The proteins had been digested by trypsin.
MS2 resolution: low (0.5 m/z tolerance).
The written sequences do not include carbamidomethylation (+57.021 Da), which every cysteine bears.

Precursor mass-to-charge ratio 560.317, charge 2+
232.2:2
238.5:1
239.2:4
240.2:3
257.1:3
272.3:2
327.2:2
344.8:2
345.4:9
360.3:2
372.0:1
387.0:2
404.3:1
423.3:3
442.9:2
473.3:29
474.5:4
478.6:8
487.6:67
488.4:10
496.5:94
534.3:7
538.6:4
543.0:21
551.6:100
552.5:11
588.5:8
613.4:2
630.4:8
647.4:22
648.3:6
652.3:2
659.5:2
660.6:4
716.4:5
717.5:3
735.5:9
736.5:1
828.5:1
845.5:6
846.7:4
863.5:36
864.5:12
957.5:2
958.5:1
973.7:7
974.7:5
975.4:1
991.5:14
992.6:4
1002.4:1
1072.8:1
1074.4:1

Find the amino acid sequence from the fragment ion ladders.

The 2+ precursor ion, m/z 560.317, has neutral mass 1118.619 Da.

y series | from C-terminus | start H2O + H+ (19.018):
y(n) 360.3: +341.3 = a gap, left open
y(n) 473.3: +113.0 = L/I
y(n) 588.5: +115.2 = D
y(n) 716.4: +127.9 = K/Q
y(n) 863.5: +147.1 = F
y(n) 991.5: +128.0 = K/Q
What is left from the last y ion to MH+: 128.1 = K/Q

b ions, from the N-terminus, starting at a proton (1.007):
b2 257.1: +256.1 = perhaps K/Q + K/Q
b(n) 647.4: +390.3 = a gap, left open

So far the sequence reads (K/Q)(K/Q)F(K/Q)DL[341.3 Da], with masses in place of the unread parts. Read L as L or I.

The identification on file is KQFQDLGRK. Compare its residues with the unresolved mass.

The gap of 341.3 is GRK, calculated 341.218.
The whole peptide comes to 1118.620 Da, against 1118.619 measured.

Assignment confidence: 0.99
Fragment assignments:
- b2-18, 239.2
- b2, 257.1
- y3, 360.3
- y7-18^2, 423.3
- y4, 473.3
- y4 iso1, 474.5
- b8^2 or y8-18^2, 487.6
- y8^2, 496.5
- p-18^2, 551.6
- y5, 588.5
- b5-17, 630.4
- b5, 647.4
- b5 iso1, 648.3
- y6, 716.4
- y6 iso1, 717.5
- y7-18, 845.5
- y7, 863.5
- y7 iso1, 864.5
- y8, 991.5
- y8 iso1, 992.6